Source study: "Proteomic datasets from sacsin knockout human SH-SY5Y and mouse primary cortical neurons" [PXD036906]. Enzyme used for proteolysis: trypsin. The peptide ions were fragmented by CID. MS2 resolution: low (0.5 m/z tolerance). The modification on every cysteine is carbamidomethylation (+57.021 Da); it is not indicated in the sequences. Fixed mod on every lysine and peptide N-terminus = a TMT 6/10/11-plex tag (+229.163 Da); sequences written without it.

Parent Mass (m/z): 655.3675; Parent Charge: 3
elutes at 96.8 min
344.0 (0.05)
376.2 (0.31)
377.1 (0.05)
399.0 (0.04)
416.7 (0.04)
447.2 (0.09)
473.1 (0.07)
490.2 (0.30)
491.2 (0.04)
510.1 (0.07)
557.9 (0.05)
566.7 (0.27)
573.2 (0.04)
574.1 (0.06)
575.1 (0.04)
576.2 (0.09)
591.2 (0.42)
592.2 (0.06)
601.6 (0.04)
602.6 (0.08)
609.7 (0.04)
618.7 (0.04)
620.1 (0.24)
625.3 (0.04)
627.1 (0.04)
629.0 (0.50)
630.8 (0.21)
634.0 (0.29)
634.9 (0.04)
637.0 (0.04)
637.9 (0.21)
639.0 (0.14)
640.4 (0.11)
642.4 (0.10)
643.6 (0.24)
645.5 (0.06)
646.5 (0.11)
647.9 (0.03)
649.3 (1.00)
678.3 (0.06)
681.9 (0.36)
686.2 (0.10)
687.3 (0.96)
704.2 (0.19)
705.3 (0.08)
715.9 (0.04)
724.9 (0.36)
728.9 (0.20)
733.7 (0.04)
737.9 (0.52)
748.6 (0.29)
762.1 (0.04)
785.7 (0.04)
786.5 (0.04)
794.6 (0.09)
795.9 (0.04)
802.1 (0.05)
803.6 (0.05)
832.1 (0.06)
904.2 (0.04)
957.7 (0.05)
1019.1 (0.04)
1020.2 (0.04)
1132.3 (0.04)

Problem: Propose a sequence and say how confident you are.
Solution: QAGSISMDLQLTNK
Estimated confidence: firm
Competing matches: none in contention

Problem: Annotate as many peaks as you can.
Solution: 376.2 [y(1)]; 377.1 [y(1) M+1]; 490.2 [y(2)]; 491.2 [y(2) M+1]; 510.1 [b(8)++]; 566.7 [b(9)++]; 574.1 [y(3)-NH3]; 591.2 [y(3)]; 592.2 [y(3) M+1]; 630.8 [b(10)++ or y(9)-H2O++]; 649.3 [p-H2O+++]; 686.2 [b(5)]; 687.3 [b(11)++]; 704.2 [y(4)]; 705.3 [y(4) M+1]; 728.9 [b(12)-H2O++]; 737.9 [b(12)++]

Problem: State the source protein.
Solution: AP-1 complex subunit beta-1 (Ap1b1, O35643), residues 738 to 751.